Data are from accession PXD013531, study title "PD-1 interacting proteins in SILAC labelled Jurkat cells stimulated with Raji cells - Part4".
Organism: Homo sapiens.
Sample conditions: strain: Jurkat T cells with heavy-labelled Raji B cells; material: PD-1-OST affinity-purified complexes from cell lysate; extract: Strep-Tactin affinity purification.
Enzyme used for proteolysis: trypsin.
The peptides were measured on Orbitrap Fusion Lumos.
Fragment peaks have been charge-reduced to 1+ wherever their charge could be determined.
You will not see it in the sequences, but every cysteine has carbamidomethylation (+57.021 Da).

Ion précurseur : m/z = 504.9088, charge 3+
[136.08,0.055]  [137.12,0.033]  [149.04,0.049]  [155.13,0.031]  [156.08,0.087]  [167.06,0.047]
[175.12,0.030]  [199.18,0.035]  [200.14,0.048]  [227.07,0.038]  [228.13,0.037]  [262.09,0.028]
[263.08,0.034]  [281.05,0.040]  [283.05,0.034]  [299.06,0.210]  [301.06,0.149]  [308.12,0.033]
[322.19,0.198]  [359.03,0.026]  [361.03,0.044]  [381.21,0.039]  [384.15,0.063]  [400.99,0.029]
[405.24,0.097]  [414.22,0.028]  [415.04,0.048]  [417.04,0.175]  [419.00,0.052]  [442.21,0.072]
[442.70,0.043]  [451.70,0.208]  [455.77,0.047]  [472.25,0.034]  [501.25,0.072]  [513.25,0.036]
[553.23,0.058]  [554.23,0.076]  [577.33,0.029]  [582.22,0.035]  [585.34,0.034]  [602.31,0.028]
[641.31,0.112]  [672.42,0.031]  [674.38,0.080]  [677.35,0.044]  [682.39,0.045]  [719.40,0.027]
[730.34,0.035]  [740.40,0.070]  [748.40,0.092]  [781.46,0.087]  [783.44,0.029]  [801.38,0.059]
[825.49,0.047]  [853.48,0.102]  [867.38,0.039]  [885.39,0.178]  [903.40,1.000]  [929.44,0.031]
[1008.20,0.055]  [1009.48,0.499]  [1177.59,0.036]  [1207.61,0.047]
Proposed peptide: TGR(+10.01)FEEAAGAAPCR(+10.01)
Confidence in the match: 80%
Assignments:
442.21	y3
472.25	b4
513.25	y4
641.31	y6
730.34	b6
801.38	b7
929.44	b9